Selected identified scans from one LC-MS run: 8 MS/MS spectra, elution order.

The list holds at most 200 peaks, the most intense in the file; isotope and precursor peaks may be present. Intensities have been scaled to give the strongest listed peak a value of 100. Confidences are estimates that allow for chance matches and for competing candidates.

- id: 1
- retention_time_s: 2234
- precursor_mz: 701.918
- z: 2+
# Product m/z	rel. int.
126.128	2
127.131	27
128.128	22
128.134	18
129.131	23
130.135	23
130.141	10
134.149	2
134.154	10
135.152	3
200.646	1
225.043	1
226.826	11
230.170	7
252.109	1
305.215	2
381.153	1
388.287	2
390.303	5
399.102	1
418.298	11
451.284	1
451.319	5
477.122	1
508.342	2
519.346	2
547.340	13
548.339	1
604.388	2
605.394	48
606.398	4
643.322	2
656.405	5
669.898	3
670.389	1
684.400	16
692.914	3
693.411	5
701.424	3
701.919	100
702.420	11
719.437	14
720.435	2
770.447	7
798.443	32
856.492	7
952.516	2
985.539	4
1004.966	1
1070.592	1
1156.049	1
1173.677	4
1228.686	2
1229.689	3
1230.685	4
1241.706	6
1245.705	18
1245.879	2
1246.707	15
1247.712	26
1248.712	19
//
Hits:
- [TMTpro]-LEHNPGK[TMTpro] (0.99)
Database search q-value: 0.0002
Neutral mass: 1401.821 Da
Peak annotations:
| m/z | ion |
|---|---|
| 126.128 | reporter |
| 127.131 | reporter |
| 128.128 | reporter |
| 128.134 | reporter |
| 129.131 | reporter |
| 130.135 | reporter |
| 130.141 | reporter |
| 134.149 | reporter |
| 134.154 | reporter |
| 135.152 | reporter |
| 252.109 | int(HN) |
| 305.215 | tag ion |
| 381.153 | int(EHN) |
| 390.303 | a1 |
| 418.298 | b1 |
| 451.319 | y1 |
| 508.342 | y2 |
| 519.346 | a2 |
| 547.340 | b2 |
| 548.339 | b2 13C |
| 605.394 | y3 |
| 606.398 | y3 13C |
| 656.405 | a3 |
| 684.400 | b3 |
| 692.914 | p-H2O 2+ |
| 693.411 | p-NH3 2+ |
| 701.424 | y4-H2O |
| 701.919 | p 2+ |
| 702.420 | p 2+ 13C |
| 719.437 | y4 |
| 720.435 | y4 13C |
| 770.447 | a4 |
| 798.443 | b4 |
| 856.492 | y5 |
| 952.516 | b6 |
| 985.539 | y6 |

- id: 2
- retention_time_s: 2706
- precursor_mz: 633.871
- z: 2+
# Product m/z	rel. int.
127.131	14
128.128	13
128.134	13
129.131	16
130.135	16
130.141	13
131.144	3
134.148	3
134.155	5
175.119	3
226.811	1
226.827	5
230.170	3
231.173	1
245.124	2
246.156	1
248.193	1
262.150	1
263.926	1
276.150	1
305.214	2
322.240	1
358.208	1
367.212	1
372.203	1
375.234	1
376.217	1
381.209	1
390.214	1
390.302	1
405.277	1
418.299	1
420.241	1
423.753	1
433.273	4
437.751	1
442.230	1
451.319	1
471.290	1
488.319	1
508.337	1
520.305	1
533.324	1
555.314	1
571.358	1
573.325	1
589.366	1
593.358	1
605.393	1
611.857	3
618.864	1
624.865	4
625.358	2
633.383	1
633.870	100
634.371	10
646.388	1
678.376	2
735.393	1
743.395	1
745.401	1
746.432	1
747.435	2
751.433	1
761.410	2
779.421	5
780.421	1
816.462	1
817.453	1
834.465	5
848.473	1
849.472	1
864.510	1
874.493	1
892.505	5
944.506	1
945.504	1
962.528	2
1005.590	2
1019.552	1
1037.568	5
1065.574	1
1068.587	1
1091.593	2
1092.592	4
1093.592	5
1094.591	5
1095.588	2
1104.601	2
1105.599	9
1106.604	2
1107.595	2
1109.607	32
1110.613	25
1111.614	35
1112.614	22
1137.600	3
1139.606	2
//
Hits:
- [TMTpro]-QSTGTLLSR (0.99)
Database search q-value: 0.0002
Neutral mass: 1265.727 Da
Peak annotations:
| m/z | ion |
|---|---|
| 127.131 | reporter |
| 128.128 | reporter |
| 128.134 | reporter |
| 129.131 | reporter |
| 130.135 | reporter |
| 130.141 | reporter |
| 131.144 | reporter |
| 134.148 | reporter |
| 134.155 | reporter |
| 175.119 | y1 |
| 245.124 | y2-NH3 |
| 262.150 | y2 |
| 305.214 | tag ion |
| 358.208 | y3-NH3 |
| 375.234 | y3 |
| 405.277 | a1 |
| 433.273 | b1 |
| 471.290 | y4-NH3 |
| 488.319 | y4 |
| 520.305 | b2 |
| 571.358 | y5-H2O |
| 589.366 | y5 |
| 593.358 | a3 |
| 624.865 | p-H2O 2+ |
| 625.358 | p-NH3 2+ |
| 633.870 | p 2+ |
| 634.371 | p 2+ 13C |
| 646.388 | y6 |
| 678.376 | b4 |
| 747.435 | y7 |
| 761.410 | b5-H2O |
| 779.421 | b5 |
| 780.421 | b5 13C |
| 816.462 | y8-H2O |
| 834.465 | y8 |
| 864.510 | a6 |
| 874.493 | b6-H2O |
| 892.505 | b6 |
| 1005.590 | b7 |

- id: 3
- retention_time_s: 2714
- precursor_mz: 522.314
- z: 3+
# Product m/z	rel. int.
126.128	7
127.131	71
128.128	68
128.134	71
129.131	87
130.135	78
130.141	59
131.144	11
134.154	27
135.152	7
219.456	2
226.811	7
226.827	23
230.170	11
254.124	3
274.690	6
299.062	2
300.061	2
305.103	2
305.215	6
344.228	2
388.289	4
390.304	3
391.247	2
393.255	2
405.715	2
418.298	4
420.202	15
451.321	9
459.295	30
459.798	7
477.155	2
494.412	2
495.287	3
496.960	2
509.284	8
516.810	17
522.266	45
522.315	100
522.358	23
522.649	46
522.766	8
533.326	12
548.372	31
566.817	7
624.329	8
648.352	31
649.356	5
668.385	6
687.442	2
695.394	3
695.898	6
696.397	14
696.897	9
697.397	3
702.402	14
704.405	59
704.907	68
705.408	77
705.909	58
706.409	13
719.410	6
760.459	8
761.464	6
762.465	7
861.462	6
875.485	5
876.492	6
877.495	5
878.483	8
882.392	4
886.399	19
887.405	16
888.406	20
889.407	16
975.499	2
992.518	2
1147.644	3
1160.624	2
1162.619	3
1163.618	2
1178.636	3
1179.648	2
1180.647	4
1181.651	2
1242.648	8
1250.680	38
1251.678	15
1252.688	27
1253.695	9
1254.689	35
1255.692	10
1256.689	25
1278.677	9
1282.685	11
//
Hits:
- [TMTpro]-LDDVNRPK[TMTpro] (0.99)
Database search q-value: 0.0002
Neutral mass: 1563.920 Da
Peak annotations:
| m/z | ion |
|---|---|
| 126.128 | reporter |
| 127.131 | reporter |
| 128.128 | reporter |
| 128.134 | reporter |
| 129.131 | reporter |
| 130.135 | reporter |
| 130.141 | reporter |
| 131.144 | reporter |
| 134.154 | reporter |
| 135.152 | reporter |
| 274.690 | y2 2+ |
| 305.215 | tag ion |
| 344.228 | y3-NH3 2+ |
| 390.304 | a1 |
| 418.298 | b1 |
| 451.321 | y1 |
| 459.295 | y5 2+ |
| 459.798 | y5 2+ 13C |
| 509.284 | b6 2+ |
| 516.810 | y6 2+ |
| 522.315 | p 3+ |
| 522.649 | p 3+ 13C |
| 533.326 | b2 |
| 548.372 | y2 |
| 648.352 | b3 |
| 649.356 | b3 13C |
| 687.442 | y3-NH3 |
| 861.462 | b5 |
| 1147.644 | y7 |

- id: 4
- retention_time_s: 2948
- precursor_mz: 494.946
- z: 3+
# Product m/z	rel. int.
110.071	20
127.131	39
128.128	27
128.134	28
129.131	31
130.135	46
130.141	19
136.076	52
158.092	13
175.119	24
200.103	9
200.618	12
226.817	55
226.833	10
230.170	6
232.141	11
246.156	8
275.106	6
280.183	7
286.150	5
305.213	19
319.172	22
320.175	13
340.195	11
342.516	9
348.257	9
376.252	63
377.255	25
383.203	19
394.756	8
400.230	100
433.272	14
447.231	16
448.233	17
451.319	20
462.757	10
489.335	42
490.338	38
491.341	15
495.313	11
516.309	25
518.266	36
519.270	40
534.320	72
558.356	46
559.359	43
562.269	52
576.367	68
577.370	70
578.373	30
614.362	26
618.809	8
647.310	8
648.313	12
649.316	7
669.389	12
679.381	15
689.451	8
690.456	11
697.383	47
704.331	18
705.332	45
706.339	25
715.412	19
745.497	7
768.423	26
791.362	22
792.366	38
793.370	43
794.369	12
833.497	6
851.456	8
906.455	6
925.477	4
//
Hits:
- [TMTpro]-AGTYATTLPAGR (0.99)
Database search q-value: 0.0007
Neutral mass: 1481.816 Da
Peak annotations:
| m/z | ion |
|---|---|
| 127.131 | reporter |
| 128.128 | reporter |
| 128.134 | reporter |
| 129.131 | reporter |
| 130.135 | reporter |
| 130.141 | reporter |
| 136.076 | immonium Y |
| 158.092 | y1-NH3 |
| 175.119 | y1 |
| 200.618 | y4 2+ |
| 232.141 | y2 |
| 286.150 | y3-NH3 |
| 305.213 | tag ion |
| 348.257 | a1 |
| 376.252 | b1 |
| 377.255 | b1 13C |
| 383.203 | y4-NH3 |
| 400.230 | y4 |
| 433.272 | b2 |
| 516.309 | b3-H2O |
| 534.320 | b3 |
| 614.362 | y6 |
| 669.389 | a4 |
| 697.383 | b4 |
| 715.412 | y7 |
| 768.423 | b5 |
| 851.456 | b6-H2O |
Probable second peptide in the scan: [TMTpro]-AISLSGEAQSGR, charge 3, m/z 493.94; its peaks: y3 319.172, y4 447.231, b2 489.335, y5 518.266, b3 576.367, y6 647.310, b4 689.451, y7 704.331, y8 791.362

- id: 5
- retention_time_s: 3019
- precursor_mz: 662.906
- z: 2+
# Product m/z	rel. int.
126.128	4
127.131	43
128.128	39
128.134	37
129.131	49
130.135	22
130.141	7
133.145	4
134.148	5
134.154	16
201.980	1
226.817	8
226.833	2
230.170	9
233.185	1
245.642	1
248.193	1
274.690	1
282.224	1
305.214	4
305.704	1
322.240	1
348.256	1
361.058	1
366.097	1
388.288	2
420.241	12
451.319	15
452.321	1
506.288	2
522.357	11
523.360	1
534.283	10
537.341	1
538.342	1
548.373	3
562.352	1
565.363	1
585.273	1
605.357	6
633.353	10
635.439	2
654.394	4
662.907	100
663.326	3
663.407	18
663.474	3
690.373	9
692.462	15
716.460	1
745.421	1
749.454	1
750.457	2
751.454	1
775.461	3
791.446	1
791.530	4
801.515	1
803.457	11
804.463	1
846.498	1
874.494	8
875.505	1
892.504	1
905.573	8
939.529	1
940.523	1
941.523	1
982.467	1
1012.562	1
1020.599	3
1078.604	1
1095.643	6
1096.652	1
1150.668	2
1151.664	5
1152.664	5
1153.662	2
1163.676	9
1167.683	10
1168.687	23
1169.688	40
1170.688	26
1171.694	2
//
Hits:
- [TMTpro]-DNVGLAK[TMTpro] (0.99)
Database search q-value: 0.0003
Neutral mass: 1323.797 Da
Peak annotations:
| m/z | ion |
|---|---|
| 126.128 | reporter |
| 127.131 | reporter |
| 128.128 | reporter |
| 128.134 | reporter |
| 129.131 | reporter |
| 130.135 | reporter |
| 130.141 | reporter |
| 133.145 | reporter |
| 134.148 | reporter |
| 134.154 | reporter |
| 305.214 | tag ion |
| 420.241 | b1 |
| 451.319 | y1 |
| 452.321 | y1 13C |
| 506.288 | a2 |
| 522.357 | y2 |
| 523.360 | y2 13C |
| 534.283 | b2 |
| 605.357 | a3 |
| 633.353 | b3 |
| 635.439 | y3 |
| 654.394 | p-NH3 2+ |
| 662.907 | p 2+ |
| 663.407 | p 2+ 13C |
| 690.373 | b4 |
| 692.462 | y4 |
| 775.461 | a5 |
| 791.530 | y5 |
| 803.457 | b5 |
| 804.463 | b5 13C |
| 846.498 | a6 |
| 874.494 | b6 |
| 905.573 | y6 |

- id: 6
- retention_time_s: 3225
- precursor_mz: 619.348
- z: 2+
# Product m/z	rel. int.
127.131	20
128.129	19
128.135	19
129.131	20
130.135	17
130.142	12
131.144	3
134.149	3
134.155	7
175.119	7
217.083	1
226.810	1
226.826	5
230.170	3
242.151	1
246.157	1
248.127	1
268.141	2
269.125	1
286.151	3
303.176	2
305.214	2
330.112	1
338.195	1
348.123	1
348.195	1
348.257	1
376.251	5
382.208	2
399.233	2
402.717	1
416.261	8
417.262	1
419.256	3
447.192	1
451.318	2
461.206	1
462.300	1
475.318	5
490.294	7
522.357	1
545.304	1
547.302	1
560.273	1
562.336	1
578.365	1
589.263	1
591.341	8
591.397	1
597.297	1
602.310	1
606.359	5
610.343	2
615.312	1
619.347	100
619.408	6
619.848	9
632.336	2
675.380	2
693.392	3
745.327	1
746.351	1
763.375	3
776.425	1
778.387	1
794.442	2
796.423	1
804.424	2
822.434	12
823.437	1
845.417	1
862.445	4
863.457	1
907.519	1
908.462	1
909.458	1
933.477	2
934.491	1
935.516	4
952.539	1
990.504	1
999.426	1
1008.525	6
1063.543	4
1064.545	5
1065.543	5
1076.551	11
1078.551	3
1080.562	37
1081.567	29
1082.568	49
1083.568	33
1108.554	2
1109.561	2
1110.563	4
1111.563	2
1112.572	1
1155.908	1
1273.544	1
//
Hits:
- [TMTpro]-AVMSELQR (0.99)
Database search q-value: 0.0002
Neutral mass: 1236.681 Da
Peak annotations:
| m/z | ion |
|---|---|
| 127.131 | reporter |
| 128.129 | reporter |
| 128.135 | reporter |
| 129.131 | reporter |
| 130.135 | reporter |
| 130.142 | reporter |
| 131.144 | reporter |
| 134.149 | reporter |
| 134.155 | reporter |
| 175.119 | y1 |
| 286.151 | y2-NH3 |
| 303.176 | y2 |
| 305.214 | tag ion |
| 330.112 | int(MSE-H2O) |
| 348.123 | int(MSE) |
| 348.257 | a1 |
| 376.251 | b1 |
| 399.233 | y3-NH3 |
| 416.261 | y3 |
| 417.262 | y3 13C |
| 447.192 | int(VMSE) |
| 461.206 | int(MSEL) |
| 475.318 | b2 |
| 545.304 | y4 |
| 578.365 | a3 |
| 606.359 | b3 |
| 610.343 | p-H2O 2+ |
| 615.312 | y5-NH3 |
| 619.347 | p 2+ |
| 619.848 | p 2+ 13C |
| 632.336 | y5 |
| 675.380 | b4-H2O |
| 693.392 | b4 |
| 746.351 | y6-NH3 |
| 763.375 | y6 |
| 794.442 | a5 |
| 804.424 | b5-H2O |
| 822.434 | b5 |
| 823.437 | b5 13C |
| 845.417 | y7-NH3 |
| 862.445 | y7 |
| 907.519 | a6 |
| 935.516 | b6 |

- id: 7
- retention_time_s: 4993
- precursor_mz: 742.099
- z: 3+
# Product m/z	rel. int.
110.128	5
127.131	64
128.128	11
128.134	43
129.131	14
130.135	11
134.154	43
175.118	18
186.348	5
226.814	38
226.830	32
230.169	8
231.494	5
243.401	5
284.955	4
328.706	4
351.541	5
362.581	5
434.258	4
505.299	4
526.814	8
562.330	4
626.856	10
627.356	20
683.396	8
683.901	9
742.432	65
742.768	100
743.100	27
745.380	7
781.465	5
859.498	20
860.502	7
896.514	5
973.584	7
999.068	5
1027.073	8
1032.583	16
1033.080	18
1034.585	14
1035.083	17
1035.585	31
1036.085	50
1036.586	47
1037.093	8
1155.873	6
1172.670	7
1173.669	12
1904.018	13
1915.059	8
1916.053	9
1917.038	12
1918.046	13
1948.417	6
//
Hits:
- [TMTpro]-EAK[TMTpro]DAEIPVFLLDR (0.99)
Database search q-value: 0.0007
Neutral mass: 2223.275 Da
Peak annotations:
| m/z | ion |
|---|---|
| 127.131 | reporter |
| 128.128 | reporter |
| 128.134 | reporter |
| 129.131 | reporter |
| 130.135 | reporter |
| 134.154 | reporter |
| 175.118 | y1 |
| 434.258 | b1 |
| 505.299 | b2 |
| 526.814 | b4 2+ |
| 562.330 | b5 2+ |
| 626.856 | b6 2+ |
| 683.396 | b7 2+ |
| 683.901 | b7 2+ 13C |
| 781.465 | b9 2+ |
| 859.498 | y7 |
| 860.502 | y7 13C |
| 1035.585 | b4-NH3 |
| 1172.670 | y10 |

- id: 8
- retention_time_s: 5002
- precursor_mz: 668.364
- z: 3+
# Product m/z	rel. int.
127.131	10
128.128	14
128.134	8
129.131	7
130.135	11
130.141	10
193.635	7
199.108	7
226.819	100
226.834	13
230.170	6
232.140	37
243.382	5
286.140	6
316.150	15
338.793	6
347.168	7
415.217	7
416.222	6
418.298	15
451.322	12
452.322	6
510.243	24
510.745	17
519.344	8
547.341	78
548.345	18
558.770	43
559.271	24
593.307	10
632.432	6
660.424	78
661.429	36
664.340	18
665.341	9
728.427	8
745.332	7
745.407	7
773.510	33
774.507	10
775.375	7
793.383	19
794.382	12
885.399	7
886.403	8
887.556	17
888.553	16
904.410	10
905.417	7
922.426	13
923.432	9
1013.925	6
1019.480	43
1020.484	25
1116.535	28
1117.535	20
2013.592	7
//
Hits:
- [TMTpro]-LELINPPEEAFVDGR (0.99)
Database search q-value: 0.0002
Neutral mass: 2002.070 Da
Peak annotations:
| m/z | ion |
|---|---|
| 127.131 | reporter |
| 128.128 | reporter |
| 128.134 | reporter |
| 129.131 | reporter |
| 130.135 | reporter |
| 130.141 | reporter |
| 232.140 | y2 |
| 347.168 | y3 |
| 418.298 | b1 |
| 510.243 | y9 2+ |
| 510.745 | y9 2+ 13C |
| 519.344 | a2 |
| 547.341 | b2 |
| 548.345 | b2 13C |
| 558.770 | y10 2+ |
| 559.271 | y10 2+ 13C |
| 593.307 | y5 |
| 632.432 | a3 |
| 660.424 | b3 |
| 661.429 | b3 13C |
| 664.340 | y6 |
| 665.341 | y6 13C |
| 773.510 | b4 |
| 774.507 | b4 13C |
| 775.375 | y7-H2O |
| 793.383 | y7 |
| 794.382 | y7 13C |
| 887.556 | b5 |
| 888.553 | b5 13C |
| 904.410 | y8-H2O |
| 905.417 | y8-H2O 13C |
| 922.426 | y8 |
| 923.432 | y8 13C |
| 1019.480 | y9 |
| 1020.484 | y9 13C |
| 1116.535 | y10 |
| 1117.535 | y10 13C |

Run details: The sample was digested using trypsin. Spectra from Orbitrap Fusion Lumos.